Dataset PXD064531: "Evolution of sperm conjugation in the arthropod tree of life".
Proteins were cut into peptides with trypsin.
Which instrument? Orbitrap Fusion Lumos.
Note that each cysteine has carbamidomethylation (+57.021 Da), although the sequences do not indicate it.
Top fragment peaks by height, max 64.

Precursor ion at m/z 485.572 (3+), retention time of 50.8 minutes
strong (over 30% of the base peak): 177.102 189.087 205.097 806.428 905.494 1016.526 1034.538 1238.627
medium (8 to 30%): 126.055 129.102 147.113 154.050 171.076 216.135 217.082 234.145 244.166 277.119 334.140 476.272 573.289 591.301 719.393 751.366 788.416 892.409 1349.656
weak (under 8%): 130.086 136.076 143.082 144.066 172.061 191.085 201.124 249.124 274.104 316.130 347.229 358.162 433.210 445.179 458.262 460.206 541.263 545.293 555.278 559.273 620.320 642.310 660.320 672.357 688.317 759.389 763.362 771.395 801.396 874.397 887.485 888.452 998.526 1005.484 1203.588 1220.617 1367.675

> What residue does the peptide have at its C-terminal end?
It is lysine (K).

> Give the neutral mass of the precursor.
Applying (m/z − 1.00728) × 3 yields 1453.694 Da.

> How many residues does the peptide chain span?
13 residues.

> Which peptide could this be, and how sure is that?
SEGFEVSKDELSK
Estimated probability: 99%

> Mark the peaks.
806.428 = y7; 189.087 = a2; 905.494 = y8; 1238.627 = y11; 1034.538 = y9; 177.102 = internal-GF-CO; 205.097 = internal-GF; 1016.526 = y9-H2O; 591.301 = y5; 334.140 = internal-EGF; 217.082 = b2; 234.145 = y2; 129.102 = y1-H2O; 719.393 = y6; 573.289 = y5-H2O; 147.113 = y1; 476.272 = y4; 216.135 = y2-H2O; 1349.656 = y12-H2O; 277.119 = internal-FE; 788.416 = y7-H2O; 347.229 = y3; 130.086 = y1-NH3; 201.124 = internal-LS; 1367.675 = y12; 460.206 = internal-SKDE; 458.262 = y4-H2O; 249.124 = internal-FE-CO; 1220.617 = y11-H2O; 887.485 = y8-H2O; 274.104 = b3; 358.162 = internal-DEL; 316.130 = internal-EGF-H2O; 433.210 = internal-GFEV

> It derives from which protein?
Profilin (g.13870, A0A1B6GYU7, Cuerna arida), residues 33 to 45.

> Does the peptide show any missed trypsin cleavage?
1, C-terminal to K8.

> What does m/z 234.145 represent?
Identity of m/z 234.145: y2 - the last 2 residues (SK), charge 1+.